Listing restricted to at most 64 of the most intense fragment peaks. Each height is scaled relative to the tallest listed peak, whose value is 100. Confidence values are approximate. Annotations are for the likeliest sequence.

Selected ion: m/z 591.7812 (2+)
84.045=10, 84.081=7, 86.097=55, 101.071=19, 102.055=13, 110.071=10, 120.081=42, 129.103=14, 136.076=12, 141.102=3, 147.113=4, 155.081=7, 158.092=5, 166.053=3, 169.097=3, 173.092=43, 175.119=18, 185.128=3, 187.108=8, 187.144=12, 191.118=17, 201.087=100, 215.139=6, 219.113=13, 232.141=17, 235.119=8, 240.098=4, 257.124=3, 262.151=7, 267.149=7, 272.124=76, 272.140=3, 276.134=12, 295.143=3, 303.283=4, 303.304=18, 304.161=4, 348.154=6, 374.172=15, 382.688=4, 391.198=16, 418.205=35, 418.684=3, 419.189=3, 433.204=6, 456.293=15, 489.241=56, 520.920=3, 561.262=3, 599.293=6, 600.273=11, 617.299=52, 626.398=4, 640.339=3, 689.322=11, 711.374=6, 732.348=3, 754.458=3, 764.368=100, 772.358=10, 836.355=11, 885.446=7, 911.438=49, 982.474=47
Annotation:
175.119,y1 +R
232.141,y2 +G
418.205,y4 +GE
489.241,y5 +A
617.299,y6 +Q
764.368,y7 +F
382.688,y7^2
911.438,y8 +F
982.474,y9 +A
201.087,b2 +AE
272.124,b3 +A
419.189,b4 +F
158.092,y1-NH3
599.293,y6-H2O
600.273,y6-NH3
374.172,y7-NH3^2
173.092,a2
391.198,a4
191.118,int AF-CO
219.113,int AF
257.124,int QAG
267.149,int FF-CO
276.134,int FQ
295.143,int FF
348.154,int EAF
84.045,Imm-E-H2O
101.071,Imm-Q
102.055,Imm-E
120.081,Imm-F
Matches: {"AEAFFQAGEGR": "confident"}
Formula: C52H75N15O17
Mass error: +1.1 ppm
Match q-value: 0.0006
Species: Mus musculus
Observed mass: 1181.548 Da

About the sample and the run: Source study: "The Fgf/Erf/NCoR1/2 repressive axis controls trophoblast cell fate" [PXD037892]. The sample is from Mus musculus. Enzymatic digestion was performed using trypsin. Frag. method: HCD.